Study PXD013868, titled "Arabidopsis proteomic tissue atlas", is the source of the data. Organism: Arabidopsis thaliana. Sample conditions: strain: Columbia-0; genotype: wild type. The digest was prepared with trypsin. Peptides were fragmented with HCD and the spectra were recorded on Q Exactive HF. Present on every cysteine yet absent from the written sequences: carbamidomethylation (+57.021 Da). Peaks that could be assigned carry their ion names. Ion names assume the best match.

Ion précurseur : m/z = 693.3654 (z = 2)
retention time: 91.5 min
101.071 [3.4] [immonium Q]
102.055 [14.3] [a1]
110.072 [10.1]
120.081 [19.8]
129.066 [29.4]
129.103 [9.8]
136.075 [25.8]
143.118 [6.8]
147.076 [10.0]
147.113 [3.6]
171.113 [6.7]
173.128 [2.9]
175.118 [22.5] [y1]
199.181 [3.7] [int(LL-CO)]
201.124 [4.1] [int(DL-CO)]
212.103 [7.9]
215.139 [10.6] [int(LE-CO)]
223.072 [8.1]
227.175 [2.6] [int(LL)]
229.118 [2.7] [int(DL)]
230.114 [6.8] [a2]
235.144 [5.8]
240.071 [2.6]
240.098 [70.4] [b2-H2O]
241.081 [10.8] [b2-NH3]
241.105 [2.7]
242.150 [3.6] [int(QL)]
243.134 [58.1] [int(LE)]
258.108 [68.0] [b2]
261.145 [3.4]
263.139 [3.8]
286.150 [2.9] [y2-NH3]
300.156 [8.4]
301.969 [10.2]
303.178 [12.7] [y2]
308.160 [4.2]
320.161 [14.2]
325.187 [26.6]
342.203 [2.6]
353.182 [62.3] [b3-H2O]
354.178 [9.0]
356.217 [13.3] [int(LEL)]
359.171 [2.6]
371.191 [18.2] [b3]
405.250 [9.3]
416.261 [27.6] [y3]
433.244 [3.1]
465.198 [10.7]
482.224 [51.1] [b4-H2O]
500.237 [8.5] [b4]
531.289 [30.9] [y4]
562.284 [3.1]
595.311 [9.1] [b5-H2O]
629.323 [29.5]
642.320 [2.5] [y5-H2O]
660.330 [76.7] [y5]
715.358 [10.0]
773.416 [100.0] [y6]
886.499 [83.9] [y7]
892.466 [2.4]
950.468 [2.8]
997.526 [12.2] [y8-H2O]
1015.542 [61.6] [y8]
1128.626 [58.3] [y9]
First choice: EQLELLEDLQR, 99%
Mods: none
Formula: C59H100N16O22
Calculated monoisotopic mass: 1384.7198 Da
Mass error: -2.6 ppm
Explained intensity: 75%
Bond coverage: 9 of 10